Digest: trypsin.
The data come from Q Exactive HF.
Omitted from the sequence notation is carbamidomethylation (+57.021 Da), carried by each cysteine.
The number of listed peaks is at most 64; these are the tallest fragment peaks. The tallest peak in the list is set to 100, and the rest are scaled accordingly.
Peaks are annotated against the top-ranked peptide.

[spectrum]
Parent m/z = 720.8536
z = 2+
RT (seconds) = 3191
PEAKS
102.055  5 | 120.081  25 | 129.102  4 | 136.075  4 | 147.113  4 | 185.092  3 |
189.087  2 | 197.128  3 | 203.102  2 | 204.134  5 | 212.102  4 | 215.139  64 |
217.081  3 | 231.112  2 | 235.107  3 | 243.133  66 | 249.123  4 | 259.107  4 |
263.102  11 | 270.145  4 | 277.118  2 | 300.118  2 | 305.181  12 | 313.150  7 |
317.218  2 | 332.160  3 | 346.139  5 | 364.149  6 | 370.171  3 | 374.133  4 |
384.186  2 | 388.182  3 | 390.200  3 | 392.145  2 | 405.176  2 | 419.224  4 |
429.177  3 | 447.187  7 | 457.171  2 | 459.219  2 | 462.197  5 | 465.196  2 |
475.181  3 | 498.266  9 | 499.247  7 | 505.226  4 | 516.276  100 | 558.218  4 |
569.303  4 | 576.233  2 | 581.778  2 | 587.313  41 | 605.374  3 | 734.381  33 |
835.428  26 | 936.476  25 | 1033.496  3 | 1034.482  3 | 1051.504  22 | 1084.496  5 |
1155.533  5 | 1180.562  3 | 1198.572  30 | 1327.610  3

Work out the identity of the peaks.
[(147.113, "y1 +K"), (204.134, "y2 +G"), (305.181, "y3 +T"), (419.224, "y4 +N"), (516.276, "y5 +P"), (587.313, "y6 +A"), (734.381, "y7 +F"), (835.428, "y8 +T"), (936.476, "y9 +T"), (1051.504, "y10 +D"), (1198.572, "y11 +F"), (1327.610, "y12 +E"), (243.133, "b2 +LE"), (390.200, "b3 +F"), (505.226, "b4 +D"), (129.102, "y1-H2O"), (498.266, "y5-H2O"), (499.247, "y5-NH3"), (569.303, "y6-H2O"), (1033.496, "y10-H2O"), (1034.482, "y10-NH3"), (1180.562, "y11-H2O"), (215.139, "a2"), (185.092, "internal-TT-H2O"), (189.087, "internal-DT-CO"), (203.102, "internal-TT"), (212.102, "internal-PN"), (217.081, "internal-DT"), (231.112, "internal-TF-H2O"), (235.107, "internal-FD-CO"), (249.123, "internal-TF"), (259.107, "internal-EF-H2O"), (263.102, "internal-FD"), (277.118, "internal-EF"), (313.150, "internal-PNT"), (346.139, "internal-FDT-H2O"), (364.149, "internal-FDT"), (370.171, "internal-PNTG"), (374.133, "internal-EFD-H2O"), (384.186, "internal-APNT"), (392.145, "internal-EFD"), (465.196, "internal-FDTT"), (102.055, "imm(E)"), (120.081, "imm(F)")]

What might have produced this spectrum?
{"LEFDTTFAPNTGK": 0.99}